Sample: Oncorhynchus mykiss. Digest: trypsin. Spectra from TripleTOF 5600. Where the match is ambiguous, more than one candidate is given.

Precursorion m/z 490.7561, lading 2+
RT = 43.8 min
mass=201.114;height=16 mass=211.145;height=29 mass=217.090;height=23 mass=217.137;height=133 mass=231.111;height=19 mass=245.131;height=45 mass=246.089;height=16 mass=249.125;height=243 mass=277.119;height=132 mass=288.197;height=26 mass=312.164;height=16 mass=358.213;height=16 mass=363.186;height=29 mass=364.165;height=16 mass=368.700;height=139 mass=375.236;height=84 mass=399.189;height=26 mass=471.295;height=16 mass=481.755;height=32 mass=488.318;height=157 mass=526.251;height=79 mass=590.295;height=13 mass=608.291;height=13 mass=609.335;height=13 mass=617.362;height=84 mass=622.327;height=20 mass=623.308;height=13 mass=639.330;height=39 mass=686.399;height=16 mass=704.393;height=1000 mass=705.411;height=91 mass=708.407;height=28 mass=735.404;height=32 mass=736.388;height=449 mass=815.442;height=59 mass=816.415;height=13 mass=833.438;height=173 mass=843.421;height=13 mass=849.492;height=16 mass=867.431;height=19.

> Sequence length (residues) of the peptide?
8 amino acid residues.

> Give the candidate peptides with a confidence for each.
FESELSIR
Conf.: 99%

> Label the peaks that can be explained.
a2 = 249.125 | b2 = 277.119 | y3-NH3 = 358.213 | y3 = 375.236 | y4-NH3 = 471.295 | precursor-H2O 2+ = 481.755 | y4 = 488.318 | y5 = 617.362 | y6 = 704.393 | y7-NH3 = 816.415 | y7 = 833.438

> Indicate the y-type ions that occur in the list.
y3, y4, y5, y6 and y7.